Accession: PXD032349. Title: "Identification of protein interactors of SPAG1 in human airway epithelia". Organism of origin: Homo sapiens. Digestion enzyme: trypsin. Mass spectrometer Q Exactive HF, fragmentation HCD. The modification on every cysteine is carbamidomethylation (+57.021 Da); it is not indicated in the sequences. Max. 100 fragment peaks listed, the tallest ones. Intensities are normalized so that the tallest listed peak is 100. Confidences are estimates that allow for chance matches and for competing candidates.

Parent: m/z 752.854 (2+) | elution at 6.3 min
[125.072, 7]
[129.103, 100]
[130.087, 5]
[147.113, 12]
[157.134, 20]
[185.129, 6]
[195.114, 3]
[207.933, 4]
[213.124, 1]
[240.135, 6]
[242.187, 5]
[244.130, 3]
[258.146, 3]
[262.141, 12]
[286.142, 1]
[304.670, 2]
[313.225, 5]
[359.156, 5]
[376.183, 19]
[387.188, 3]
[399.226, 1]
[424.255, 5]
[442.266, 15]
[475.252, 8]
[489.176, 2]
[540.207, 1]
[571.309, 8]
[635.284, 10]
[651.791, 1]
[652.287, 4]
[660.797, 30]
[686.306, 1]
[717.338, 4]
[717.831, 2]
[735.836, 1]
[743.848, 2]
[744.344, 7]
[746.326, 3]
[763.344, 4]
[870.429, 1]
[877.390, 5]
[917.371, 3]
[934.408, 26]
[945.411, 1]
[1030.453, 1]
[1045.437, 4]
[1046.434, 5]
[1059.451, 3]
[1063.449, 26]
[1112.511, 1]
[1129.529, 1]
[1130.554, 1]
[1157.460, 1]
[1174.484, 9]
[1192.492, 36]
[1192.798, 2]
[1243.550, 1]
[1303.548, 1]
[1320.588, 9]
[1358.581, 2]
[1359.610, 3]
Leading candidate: ALKEEGNQCVNDK
Conf.: confident, 99%
Monoisotopic mass: 1503.6988 Da; Matched intensity: 91%; Bond coverage: 12 of 12; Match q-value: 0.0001; Observed mass: 1503.693 Da; Order not fixed by the main ion series: none
Assigned peaks:
y1-H2O	129.103
y10	1192.492
y11^2+	660.797
y8	934.408
y9	1063.449
a2	157.134
y3	376.183
b4	442.266
y1	147.113
y2	262.141
y5	635.284
y10-H2O	1174.484
y11	1320.588
b5	571.309
y4	475.252
prec-NH3^2+	744.344
b2	185.129
int. KE-H2O	240.135
y3-NH3	359.156
y1-NH3	130.087
b4-H2O	424.255
int. LK	242.187
b3	313.225
y9-NH3	1046.434
y7	877.390
y9-H2O	1045.437
y6	763.344
y12^2+	717.338
y11-NH3^2+	652.287
int. KEE	387.188
int. KE	258.146
y2-H2O	244.130
y8-NH3	917.371
int. CVND	489.176
prec-H2O^2+	743.848
b8	870.429
b10-NH3	1112.511
b10	1129.529
y11-NH3	1303.548
y11-H2O^2+	651.791
b9	1030.453